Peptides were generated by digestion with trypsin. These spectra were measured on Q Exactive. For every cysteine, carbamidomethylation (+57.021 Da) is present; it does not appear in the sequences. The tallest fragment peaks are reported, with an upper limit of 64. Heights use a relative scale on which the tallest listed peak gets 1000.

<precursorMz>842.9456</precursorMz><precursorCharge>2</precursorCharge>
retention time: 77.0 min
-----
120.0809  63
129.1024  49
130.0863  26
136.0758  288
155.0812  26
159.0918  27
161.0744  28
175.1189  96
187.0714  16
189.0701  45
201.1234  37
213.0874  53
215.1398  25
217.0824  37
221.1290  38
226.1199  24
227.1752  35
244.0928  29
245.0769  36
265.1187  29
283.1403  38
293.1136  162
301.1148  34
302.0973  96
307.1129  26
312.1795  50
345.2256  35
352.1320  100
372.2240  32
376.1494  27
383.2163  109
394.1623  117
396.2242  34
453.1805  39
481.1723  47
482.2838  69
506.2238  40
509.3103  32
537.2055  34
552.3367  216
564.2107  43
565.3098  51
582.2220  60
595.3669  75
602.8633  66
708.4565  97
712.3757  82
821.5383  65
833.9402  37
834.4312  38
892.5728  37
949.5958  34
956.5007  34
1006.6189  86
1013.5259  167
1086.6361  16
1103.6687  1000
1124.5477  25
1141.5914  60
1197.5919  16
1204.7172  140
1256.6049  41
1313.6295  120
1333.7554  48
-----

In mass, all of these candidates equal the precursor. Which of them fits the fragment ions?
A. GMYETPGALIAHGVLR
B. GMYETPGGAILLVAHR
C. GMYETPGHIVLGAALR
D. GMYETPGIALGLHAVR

B, peptide GMYETPGGAILLVAHR. The b and y ions that match come to 12 for A, 19 for B, 12 for C and 15 for D.

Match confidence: high
Fragment assignments:
136.0758	immonium Y
155.0812	int(PG)
161.0744	a2
175.1189	y1
189.0701	b2
227.1752	int(IL)
265.1187	int(YE-28)
283.1403	int(PGGA)
293.1136	int(YE)
312.1795	y2
352.1320	b3
376.1494	int(YET-18)
383.2163	y3
394.1623	int(YET)
396.2242	int(PGGAI)
453.1805	a4
481.1723	b4
482.2838	y4
509.3103	int(PGGAIL)
552.3367	y11^2
564.2107	b5-18
582.2220	b5
595.3669	y5
602.8633	y12^2
708.4565	y6
821.5383	y7
833.9402	prec-18^2
834.4312	prec-17^2
892.5728	y8
949.5958	y9
1006.6189	y10
1086.6361	y11-17
1103.6687	y11
1204.7172	y12
1333.7554	y13